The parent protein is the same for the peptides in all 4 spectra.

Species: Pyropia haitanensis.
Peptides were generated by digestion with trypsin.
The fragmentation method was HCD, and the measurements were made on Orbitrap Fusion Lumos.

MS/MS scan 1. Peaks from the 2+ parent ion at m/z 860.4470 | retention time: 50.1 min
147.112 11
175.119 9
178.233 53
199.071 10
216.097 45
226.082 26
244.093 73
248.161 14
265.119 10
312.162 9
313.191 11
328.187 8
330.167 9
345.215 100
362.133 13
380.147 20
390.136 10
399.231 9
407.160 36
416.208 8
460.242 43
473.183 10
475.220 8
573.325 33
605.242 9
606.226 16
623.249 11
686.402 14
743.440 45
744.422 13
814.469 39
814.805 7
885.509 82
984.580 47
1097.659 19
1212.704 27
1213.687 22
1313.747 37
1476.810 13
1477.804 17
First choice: NEYTDLVAAGIIDPTK
Assignment confidence: very strong, 99%
Annotated peaks: 147.112 [y1] | 216.097 [a2] | 226.082 [b2-H2O] | 244.093 [b2] | 248.161 [y2] | 265.119 [internal-YT] | 313.191 [internal-AAGI] | 328.187 [y3-NH3] | 330.167 [internal-TDL] | 345.215 [y3] | 380.147 [internal-YTD] | 390.136 [b3-NH3] | 399.231 [y8-NH3^2] | 407.160 [b3] | 460.242 [y4] | 573.325 [y5] | 686.402 [y6] | 743.440 [y7] | 814.469 [y8] | 885.509 [y9] | 984.580 [y10] | 1097.659 [y11] | 1212.704 [y12] | 1313.747 [y13] | 1476.810 [y14] | 1477.804 [y14+i]

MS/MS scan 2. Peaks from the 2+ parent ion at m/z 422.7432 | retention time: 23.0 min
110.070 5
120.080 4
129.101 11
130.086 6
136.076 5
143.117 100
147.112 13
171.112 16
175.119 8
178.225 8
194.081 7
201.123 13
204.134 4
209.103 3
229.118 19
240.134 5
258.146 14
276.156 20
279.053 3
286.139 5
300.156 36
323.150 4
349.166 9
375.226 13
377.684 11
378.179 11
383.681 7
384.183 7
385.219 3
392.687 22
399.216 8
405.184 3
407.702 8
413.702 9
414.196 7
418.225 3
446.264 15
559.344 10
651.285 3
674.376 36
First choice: GIDLAVEK
Assignment confidence: very strong, 99%
Annotated peaks: 129.101 [y1-H2O] | 130.086 [y1-NH3] | 143.117 [a2] | 147.112 [y1] | 171.112 [b2] | 201.123 [internal-ID-CO] | 229.118 [internal-ID] | 258.146 [a3] | 276.156 [y2] | 286.139 [b3] | 300.156 [internal-DLA] | 375.226 [y3] | 385.219 [y7-H2O^2] | 399.216 [b4] | 446.264 [y4] | 559.344 [y5] | 674.376 [y6]

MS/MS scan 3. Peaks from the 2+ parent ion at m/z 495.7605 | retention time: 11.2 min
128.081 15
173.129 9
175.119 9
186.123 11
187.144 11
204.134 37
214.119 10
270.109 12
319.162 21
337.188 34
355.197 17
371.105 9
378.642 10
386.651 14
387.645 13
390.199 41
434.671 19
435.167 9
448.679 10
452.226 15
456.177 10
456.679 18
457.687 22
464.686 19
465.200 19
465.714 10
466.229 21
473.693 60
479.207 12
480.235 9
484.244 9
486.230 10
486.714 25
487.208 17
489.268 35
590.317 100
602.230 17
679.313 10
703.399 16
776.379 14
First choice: EGTITVADGK
Assignment confidence: very strong, 99%
Annotated peaks: 186.123 [y2-H2O] | 204.134 [y2] | 270.109 [b3-H2O] | 319.162 [y3] | 390.199 [y4] | 484.244 [b5-H2O] | 489.268 [y5] | 590.317 [y6] | 703.399 [y7]

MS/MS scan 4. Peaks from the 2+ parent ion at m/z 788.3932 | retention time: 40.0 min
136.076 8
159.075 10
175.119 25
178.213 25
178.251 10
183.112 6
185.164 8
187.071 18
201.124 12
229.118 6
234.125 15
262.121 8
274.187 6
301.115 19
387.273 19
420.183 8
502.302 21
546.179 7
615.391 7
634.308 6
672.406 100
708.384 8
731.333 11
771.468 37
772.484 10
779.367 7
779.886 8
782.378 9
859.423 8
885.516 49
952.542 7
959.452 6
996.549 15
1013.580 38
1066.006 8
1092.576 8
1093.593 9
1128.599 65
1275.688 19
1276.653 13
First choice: GENFDQNVGIDIVR
Assignment confidence: very strong, 99%
Annotated peaks: 159.075 [a2] | 175.119 [y1] | 187.071 [b2] | 201.124 [internal-ID-CO] | 229.118 [internal-ID] | 234.125 [internal-NF-CO] | 262.121 [internal-NF] | 274.187 [y2] | 301.115 [b3] | 387.273 [y3] | 502.302 [y4] | 546.179 [b5-NH3] | 615.391 [y5] | 672.406 [y6] | 771.468 [y7] | 779.886 [precursor-NH3^2] | 885.516 [y8] | 996.549 [y9-NH3] | 1013.580 [y9] | 1128.599 [y10] | 1275.688 [y11]

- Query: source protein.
  Uncharacterized protein (I4F81_002477, A0ACC3BPP5, Pyropia yezoensis).

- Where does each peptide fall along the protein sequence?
  GIDLAVEK (150-157), EGTITVADGK (203-212), GENFDQNVGIDIVR (463-476), NEYTDLVAAGIIDPTK (517-532).

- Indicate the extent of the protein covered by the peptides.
  covered=48; length=591 residues; coverage=8%